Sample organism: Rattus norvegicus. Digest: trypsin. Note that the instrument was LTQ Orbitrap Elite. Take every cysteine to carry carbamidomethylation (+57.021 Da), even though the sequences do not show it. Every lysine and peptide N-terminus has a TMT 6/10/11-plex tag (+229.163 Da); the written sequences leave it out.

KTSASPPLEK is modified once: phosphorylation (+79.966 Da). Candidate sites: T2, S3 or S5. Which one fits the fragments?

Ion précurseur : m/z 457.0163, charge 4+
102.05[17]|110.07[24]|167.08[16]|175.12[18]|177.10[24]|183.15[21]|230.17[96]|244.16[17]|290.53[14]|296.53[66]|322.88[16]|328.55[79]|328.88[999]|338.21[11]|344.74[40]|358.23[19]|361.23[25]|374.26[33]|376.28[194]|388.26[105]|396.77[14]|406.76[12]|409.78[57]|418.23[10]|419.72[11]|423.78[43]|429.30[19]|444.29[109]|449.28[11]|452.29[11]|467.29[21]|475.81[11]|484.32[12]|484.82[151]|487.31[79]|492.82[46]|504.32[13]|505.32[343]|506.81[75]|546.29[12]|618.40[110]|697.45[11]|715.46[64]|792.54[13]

ion(s): b3++ at 388.26 and b4++ at 423.78 | fits: S5 | does not fit: S3. For b2++ at 344.74, b3++ at 388.26 and b4++ at 423.78, S5 gives a match and placement on T2 gives none. It sits on S5: KTSAS(ph)PPLEK.

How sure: confident
Fragment ions: y1+ 376.28; y2+ 505.32; y3+ 618.40; y4+ 715.46; y4++ 358.23; y5++ 406.76; b2++ 344.74; b3++ 388.26; b4++ 423.78; y2-H2O+ 487.31; y2-H2O++ 244.16; y4-H2O+ 697.45; b6-H3PO4++ 506.81; imm(E) 102.05; intact tag 230.17